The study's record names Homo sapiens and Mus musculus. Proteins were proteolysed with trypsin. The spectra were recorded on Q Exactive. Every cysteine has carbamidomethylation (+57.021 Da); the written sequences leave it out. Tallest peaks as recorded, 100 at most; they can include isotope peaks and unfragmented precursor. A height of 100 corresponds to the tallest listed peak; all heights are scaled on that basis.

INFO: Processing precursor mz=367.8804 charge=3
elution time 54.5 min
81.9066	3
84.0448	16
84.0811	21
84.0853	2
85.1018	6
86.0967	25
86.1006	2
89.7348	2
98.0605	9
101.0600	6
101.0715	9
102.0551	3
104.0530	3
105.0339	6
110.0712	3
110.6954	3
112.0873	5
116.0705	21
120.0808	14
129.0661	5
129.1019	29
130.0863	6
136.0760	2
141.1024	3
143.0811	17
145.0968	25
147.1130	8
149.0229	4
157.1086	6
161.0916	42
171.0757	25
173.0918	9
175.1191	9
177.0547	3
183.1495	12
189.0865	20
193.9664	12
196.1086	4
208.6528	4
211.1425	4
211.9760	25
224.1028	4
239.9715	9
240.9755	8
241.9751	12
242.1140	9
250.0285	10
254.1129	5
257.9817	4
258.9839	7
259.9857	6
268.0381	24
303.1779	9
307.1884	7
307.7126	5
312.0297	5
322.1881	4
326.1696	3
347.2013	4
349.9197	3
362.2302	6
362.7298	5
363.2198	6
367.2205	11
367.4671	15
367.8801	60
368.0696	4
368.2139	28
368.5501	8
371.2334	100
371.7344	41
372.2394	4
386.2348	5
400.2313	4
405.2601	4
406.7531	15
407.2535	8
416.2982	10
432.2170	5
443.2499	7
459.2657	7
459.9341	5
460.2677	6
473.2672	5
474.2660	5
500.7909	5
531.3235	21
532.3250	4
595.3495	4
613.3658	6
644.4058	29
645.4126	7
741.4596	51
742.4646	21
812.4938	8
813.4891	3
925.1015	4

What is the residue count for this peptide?
10 amino acid residues.

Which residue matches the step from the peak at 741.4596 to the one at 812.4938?
The two peaks differ by 71.0342; this matches alanine (A), residue mass 71.0371.

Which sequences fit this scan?
1) TSTAPLDRLK, firm, 99%

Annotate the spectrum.
84.0811 immonium K-NH3, 86.0967 immonium L/I, 112.0873 immonium R-NH3, 129.1019 y1-H2O, 130.0863 y1-NH3, 145.0968 int(TA-CO), 147.1130 y1, 161.0916 a2, 171.0757 b2-H2O, 173.0918 int(TA), 183.1495 int(PL-CO), 189.0865 b2, 208.6528 y3++, 211.1425 int(PL), 326.1696 int(PLD), 362.2302 y6-H2O++, 362.7298 y6-H2O++ isotope, 367.8801 precursor+++, 368.2139 precursor+++ isotope, 368.5501 precursor+++ 2nd isotope, 371.2334 y6++, 371.7344 y6++ isotope, 372.2394 y6++ 2nd isotope, 406.7531 y7++, 407.2535 y7++ isotope, 416.2982 y3, 500.7909 y9++, 531.3235 y4, 532.3250 y4 isotope, 644.4058 y5, 645.4126 y5 isotope, 741.4596 y6, 742.4646 y6 isotope, 812.4938 y7

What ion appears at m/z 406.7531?
The peak at m/z 406.7531 is the ion y7++, which here means the last 7 residues (APLDRLK), charge 2+.

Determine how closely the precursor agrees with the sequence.
Compared with the calculated m/z (367.8803), the error amounts to +0.4 ppm.

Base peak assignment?
At m/z 371.2334 the ion is y6++, which denotes the last 6 residues (PLDRLK), charge 2+.

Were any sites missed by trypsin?
Yes: after R8 (1 in all).